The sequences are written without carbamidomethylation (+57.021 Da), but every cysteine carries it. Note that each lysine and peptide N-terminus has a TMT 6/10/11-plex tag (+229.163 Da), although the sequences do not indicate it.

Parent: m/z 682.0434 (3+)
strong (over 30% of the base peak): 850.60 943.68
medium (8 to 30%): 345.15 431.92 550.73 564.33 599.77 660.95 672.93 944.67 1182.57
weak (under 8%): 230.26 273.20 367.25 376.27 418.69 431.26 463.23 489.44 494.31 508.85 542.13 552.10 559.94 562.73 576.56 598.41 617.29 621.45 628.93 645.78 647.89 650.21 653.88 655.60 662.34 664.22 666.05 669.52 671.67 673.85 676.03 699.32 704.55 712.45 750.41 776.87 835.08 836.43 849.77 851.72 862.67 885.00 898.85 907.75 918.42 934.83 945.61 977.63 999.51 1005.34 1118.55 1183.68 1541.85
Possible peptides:
1) N[Deamidated]FEEVAFDEKK, probability 99%
Formula: C85[13C]12H149N16[15N]3O28
Calculated mass: 2043.1133 Da
Precursor mass error: -2.4 ppm
Intensity explained: 44%
Cleavages seen: 9 of 10
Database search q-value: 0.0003
Source protein: Protein disulfide-isomerase (P4hb, P04785)
Protein positions: 378-388
Taxon: Rattus norvegicus
Identified fragments: [(345.15, "b(1)"), (367.25, "y(2)^2"), (376.27, "y(1)"), (431.92, "y(3)^2"), (489.44, "y(4)^2"), (598.41, "y(6)^2"), (621.45, "b(3)"), (712.45, "y(8)^2"), (750.41, "b(4)"), (776.87, "y(9)^2"), (835.08, "b(10)^2"), (850.60, "y(10)^2"), (862.67, "y(3)"), (977.63, "y(4)"), (1182.57, "b(8)"), (1183.68, "b(8) M+1")]

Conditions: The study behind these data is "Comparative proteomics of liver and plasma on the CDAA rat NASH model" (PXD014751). Sample: Rattus norvegicus. Sample conditions: strain: Han Wistar (RjHan:WI); time: 12 weeks on diet; diet: CDAA and CSAA animals mixed in one TMT plex. Enzyme: trypsin. MS/MS on Orbitrap Fusion Lumos, fragmentation by CID. Fragment tolerance: 0.5 m/z.